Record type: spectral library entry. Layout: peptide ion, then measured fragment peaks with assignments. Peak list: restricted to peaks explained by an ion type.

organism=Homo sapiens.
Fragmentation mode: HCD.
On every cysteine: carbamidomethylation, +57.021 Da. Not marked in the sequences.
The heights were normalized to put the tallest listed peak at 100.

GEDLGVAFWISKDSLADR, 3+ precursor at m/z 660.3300
mz:129.103 int:100 = int. GV-CO, mz:120.081 int:85 = immonium F, mz:891.455 int:83 = y8, mz:187.072 int:79 = b2, mz:159.077 int:73 = a2, mz:175.120 int:68 = y1, mz:159.092 int:64 = immonium W, mz:302.099 int:64 = b3,
mz:201.124 int:50 = int. IS, mz:1004.539 int:49 = y9, mz:561.301 int:48 = y5, mz:228.135 int:35 = int. GVA, mz:1190.616 int:31 = y10, mz:676.328 int:31 = y6, mz:102.056 int:27 = immonium E, mz:229.117 int:22 = int. DL,
mz:173.129 int:20 = int. IS-CO, mz:286.140 int:19 = int. DLG, mz:157.097 int:17 = int. GV, mz:804.416 int:17 = y7, mz:183.114 int:15 = int. IS-H2O, mz:334.156 int:14 = int. FW, mz:782.908 int:13 = y14++, mz:171.113 int:12 = int. LG
Confidence: 0.90